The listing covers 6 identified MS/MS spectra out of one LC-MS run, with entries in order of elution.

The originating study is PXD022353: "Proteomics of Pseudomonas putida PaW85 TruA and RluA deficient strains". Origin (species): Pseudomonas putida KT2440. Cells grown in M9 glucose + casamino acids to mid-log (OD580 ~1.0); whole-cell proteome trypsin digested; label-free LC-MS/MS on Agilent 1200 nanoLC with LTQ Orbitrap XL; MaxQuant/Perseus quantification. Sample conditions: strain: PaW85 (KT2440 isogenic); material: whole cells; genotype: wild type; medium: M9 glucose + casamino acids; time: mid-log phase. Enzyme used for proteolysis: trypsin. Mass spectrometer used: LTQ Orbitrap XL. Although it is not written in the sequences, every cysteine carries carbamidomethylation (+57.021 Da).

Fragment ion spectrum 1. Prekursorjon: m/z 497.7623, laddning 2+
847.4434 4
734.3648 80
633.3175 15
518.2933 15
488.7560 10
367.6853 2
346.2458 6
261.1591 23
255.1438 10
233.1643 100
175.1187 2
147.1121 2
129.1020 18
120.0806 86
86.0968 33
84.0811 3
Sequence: FLTDGDKAK (prob. 99%)
PTMs: none
Taxon: Pseudomonas putida
Residues the ladder does not order: G5-D6, K7-A8
Marked peaks: 84.0811 [immonium K-NH3]; 86.0968 [immonium L/I]; 120.0806 [immonium F]; 129.1020 [y1-H2O]; 147.1121 [y1]; 233.1643 [a2]; 261.1591 [b2]; 346.2458 [y3]; 367.6853 [y7++]; 488.7560 [prec-H2O++]; 518.2933 [y5]; 633.3175 [y6]; 734.3648 [y7]; 847.4434 [y8]

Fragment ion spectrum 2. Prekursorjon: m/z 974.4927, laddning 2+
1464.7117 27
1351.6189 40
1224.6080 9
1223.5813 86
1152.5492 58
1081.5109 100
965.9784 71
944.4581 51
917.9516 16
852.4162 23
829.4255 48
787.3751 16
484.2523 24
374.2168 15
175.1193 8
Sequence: LNQQLQAAHDAQQQAQR (prob. 99%)
PTMs: none
Taxon: Pseudomonas putida
Residues the ladder does not order: N2-Q4, L5-Q6, A11-Q14, A15-Q16
Marked peaks: 175.1193 [y1]; 374.2168 [y3]; 484.2523 [b4]; 829.4255 [y7]; 852.4162 [y15-NH3++]; 917.9516 [y16++]; 944.4581 [y8]; 965.9784 [prec-NH3++]; 1081.5109 [y9]; 1152.5492 [y10]; 1223.5813 [y11]; 1464.7117 [y13]

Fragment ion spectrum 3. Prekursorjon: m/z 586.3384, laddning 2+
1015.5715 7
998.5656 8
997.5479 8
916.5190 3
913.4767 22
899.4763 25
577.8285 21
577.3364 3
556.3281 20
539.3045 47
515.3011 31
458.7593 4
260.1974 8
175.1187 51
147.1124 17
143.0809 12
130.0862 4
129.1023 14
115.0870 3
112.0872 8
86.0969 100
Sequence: AALGGFVPQRR (prob. 90%)
PTMs: none
Taxon: Pseudomonas putida
Residues the ladder does not order: G4-V7, P8-R10
Marked peaks: 86.0969 [immonium L/I]; 112.0872 [immonium R-NH3]; 115.0870 [a2]; 143.0809 [b2]; 175.1187 [y1]; 458.7593 [y8++]; 515.3011 [y9++]; 539.3045 [y4-NH3]; 556.3281 [y4]; 577.3364 [prec-H2O++]; 577.8285 [prec-NH3++]; 899.4763 [y8-NH3]; 916.5190 [y8]; 997.5479 [b10]

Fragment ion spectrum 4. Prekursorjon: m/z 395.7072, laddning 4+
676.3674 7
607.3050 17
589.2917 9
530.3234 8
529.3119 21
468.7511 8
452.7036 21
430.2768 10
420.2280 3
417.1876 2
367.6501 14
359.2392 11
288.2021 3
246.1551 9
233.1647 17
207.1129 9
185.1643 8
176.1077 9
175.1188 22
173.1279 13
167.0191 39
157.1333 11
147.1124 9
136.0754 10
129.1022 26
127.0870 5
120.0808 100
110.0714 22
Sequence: GHSNNSHVAVFAALR (prob. 99%)
PTMs: none
Taxon: Pseudomonas putida
Residues the ladder does not order: G1-H7, V10-F11
Marked peaks: 110.0714 [immonium H]; 120.0808 [immonium F]; 175.1188 [y1]; 288.2021 [y2]; 359.2392 [y3]; 367.6501 [b7++]; 417.1876 [b8++]; 430.2768 [y4]; 452.7036 [b9++]

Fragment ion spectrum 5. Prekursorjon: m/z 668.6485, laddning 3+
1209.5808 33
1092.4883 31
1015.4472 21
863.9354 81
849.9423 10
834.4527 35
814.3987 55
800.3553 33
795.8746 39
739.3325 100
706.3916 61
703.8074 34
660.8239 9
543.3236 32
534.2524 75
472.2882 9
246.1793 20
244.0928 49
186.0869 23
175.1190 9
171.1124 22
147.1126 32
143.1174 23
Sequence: VANEIAYDLSQHEPMMR (prob. 99%)
PTMs: none
Taxon: Pseudomonas putida
Residues the ladder does not order: V1-A2, N3-E4, Y7-L9, S10-Q11, H12-E13, P14-M16
Marked peaks: 143.1174 [a2]; 171.1124 [b2]; 175.1190 [y1]; 186.0869 [int. AN]; 244.0928 [int. NE]; 534.2524 [y4]; 703.8074 [y11++]; 739.3325 [y12++]; 795.8746 [y13++]; 800.3553 [y6]; 1015.4472 [y8]

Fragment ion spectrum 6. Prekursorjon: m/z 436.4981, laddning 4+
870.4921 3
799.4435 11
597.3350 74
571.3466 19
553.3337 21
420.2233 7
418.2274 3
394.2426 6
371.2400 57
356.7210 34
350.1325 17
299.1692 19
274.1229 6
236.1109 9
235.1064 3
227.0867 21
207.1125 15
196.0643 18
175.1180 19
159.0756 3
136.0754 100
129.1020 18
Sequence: KLVETLDAYIPEPVR (prob. 90%)
PTMs: none
Taxon: Pseudomonas putida
Residues the ladder does not order: K1-T5, L6-D7, Y9-I10, P11-E12, P13-V14
Marked peaks: 136.0754 [immonium Y]; 175.1180 [y1]; 207.1125 [int. AY-CO]; 235.1064 [int. AY]; 299.1692 [y5++]; 350.1325 [int. DAY]; 371.2400 [y3]; 553.3337 [b5-H2O]; 571.3466 [b5]; 597.3350 [y5]; 799.4435 [b7]; 870.4921 [b8]